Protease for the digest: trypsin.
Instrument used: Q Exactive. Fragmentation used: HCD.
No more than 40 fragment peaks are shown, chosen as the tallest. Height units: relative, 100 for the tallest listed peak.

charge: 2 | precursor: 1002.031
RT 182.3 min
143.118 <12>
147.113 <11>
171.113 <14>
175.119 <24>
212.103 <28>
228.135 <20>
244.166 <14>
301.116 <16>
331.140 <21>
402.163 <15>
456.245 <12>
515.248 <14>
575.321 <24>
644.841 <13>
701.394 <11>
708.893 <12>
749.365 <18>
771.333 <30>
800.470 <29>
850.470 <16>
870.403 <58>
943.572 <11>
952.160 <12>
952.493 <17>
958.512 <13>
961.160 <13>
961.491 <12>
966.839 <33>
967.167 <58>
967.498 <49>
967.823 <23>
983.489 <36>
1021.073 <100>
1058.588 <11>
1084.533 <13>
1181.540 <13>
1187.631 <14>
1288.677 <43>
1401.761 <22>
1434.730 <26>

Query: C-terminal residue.
K = lysine.

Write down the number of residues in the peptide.
Peptide length = 19 residues.

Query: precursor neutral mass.
2002.047 Da, i.e. (m/z − 1.00728) × 2.

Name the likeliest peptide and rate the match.
VAGLDLGADDYLPKPFSPK [high, 99%]

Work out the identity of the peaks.
m/z 143.12: a2+
m/z 147.11: y1+
m/z 171.11: b2+
m/z 228.14: b3+
m/z 244.17: y2+
m/z 456.25: b5+
m/z 575.32: y5+
m/z 800.47: y7+
m/z 952.49: y18++
m/z 1434.73: y13+

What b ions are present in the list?
b2, b3 and b5.

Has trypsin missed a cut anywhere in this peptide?
No site was missed.

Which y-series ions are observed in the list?
y1, y2, y5, y7, y13 and y18.